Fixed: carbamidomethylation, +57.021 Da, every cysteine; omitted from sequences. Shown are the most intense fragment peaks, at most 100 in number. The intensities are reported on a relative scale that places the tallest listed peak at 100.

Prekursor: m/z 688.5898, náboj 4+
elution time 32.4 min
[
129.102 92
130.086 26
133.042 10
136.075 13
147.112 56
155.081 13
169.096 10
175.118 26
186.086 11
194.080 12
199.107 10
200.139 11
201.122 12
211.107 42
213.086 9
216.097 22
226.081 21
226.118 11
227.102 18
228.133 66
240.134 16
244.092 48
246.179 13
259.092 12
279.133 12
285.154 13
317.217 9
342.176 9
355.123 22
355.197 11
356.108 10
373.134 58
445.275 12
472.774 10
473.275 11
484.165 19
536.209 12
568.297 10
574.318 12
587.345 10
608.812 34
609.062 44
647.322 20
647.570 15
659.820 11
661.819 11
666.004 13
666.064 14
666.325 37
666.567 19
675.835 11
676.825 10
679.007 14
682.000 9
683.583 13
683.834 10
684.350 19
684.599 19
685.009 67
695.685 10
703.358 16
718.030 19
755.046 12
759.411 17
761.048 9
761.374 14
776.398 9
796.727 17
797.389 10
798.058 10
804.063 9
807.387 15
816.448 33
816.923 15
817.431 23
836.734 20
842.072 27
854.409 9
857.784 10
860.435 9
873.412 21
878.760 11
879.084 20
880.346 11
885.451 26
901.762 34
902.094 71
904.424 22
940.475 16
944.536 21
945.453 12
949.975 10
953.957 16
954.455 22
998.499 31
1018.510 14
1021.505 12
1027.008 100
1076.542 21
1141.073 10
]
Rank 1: VQNEEVGPEHDSQETKKLEEGAAVK [confident]
Modifications: none
Molecular formula: C115H187N33O45
Calculated monoisotopic mass: 2750.3359 Da
Bond coverage: 19 of 24
From protein: CapZ-interacting protein (RCSD1, Q6JBY9)
Location: 322-346
Species: Homo sapiens
Observed mass: 2750.330 Da
Residues whose order the peaks leave open: V1-Q2, S12-E14, T15-K16, G21-A22
Peak identities: 129.10 (y1-H2O), 130.09 (y1-NH3), 147.11 (y1), 200.14 (a2), 211.11 (b2-NH3), 228.13 (b2), 246.18 (y2), 317.22 (y3), 342.18 (b3), 355.12 (NEE-H2O internal), 373.13 (NEE internal), 445.28 (y5), 472.77 (y9^2), 473.28 (y9^2 13C), 574.32 (y6), 587.35 (y11^2), 666.00 (y18^3), 685.01 (y19^3), 703.36 (y7), 718.03 (y20^3), 759.41 (y14^2), 761.05 (y21^3), 804.06 (y22^3), 816.45 (y8), 816.92 (y15^2), 817.43 (y15^2 13C), 842.07 (y23^3), 885.45 (y16^2), 944.54 (y9), 949.98 (y17^2), 998.50 (y18^2), 1018.51 (y19-NH3^2), 1027.01 (y19^2), 1076.54 (y20^2), 1141.07 (y21^2)

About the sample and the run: The sample under study is from Homo sapiens. The sample: clinical group: histologically normal; time: fetal; material: liver; extract: basic reversed-phase peptide fractionation; method: basic reversed-phase fractionation, LTQ Orbitrap Elite; fraction: 01. Digest: trypsin. Fragment ions were generated by HCD.